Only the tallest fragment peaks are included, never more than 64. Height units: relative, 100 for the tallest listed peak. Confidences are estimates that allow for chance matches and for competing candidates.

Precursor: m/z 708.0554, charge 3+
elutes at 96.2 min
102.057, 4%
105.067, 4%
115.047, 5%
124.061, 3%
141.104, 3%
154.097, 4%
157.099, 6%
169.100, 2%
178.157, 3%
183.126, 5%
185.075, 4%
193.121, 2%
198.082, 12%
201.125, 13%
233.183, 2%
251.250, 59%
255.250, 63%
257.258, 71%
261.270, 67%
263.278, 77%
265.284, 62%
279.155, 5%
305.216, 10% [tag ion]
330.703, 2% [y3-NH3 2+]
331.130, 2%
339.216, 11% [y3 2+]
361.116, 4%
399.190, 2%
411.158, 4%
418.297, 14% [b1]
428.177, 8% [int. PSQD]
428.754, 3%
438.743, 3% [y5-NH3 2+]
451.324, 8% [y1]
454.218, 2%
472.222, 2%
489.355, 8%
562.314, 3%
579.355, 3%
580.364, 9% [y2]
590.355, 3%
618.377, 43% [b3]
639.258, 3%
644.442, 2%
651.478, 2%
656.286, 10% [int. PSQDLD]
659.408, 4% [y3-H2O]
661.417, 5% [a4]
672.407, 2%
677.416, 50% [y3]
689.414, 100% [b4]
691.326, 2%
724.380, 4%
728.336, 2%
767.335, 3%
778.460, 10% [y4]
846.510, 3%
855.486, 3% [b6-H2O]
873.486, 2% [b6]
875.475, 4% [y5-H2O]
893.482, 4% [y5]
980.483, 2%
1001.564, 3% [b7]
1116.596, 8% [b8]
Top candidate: (tmtpro)-IAEAPSQDLDTPEK(tmtpro)
Reliability: 0.99
Chemical formula: C80[13C]14H154N18[15N]4O32; Error: -0.3 ppm; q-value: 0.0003; Precursor neutral mass: 2121.144 Da; Order not shown by the fragments: A2-E3, P5-S6

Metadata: organism=Cricetulus griseus. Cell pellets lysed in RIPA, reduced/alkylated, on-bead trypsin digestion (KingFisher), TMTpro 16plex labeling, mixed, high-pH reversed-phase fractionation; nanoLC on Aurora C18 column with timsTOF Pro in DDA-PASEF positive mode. Experimental condition: run type: fraction series; strain: CHO-K1 GS; material: cells; extract: tryptic peptides, high pH reversed-phase fraction; fraction: fraction 1. For digestion, trypsin was used. Tandem mass spectra were obtained on timsTOF Pro.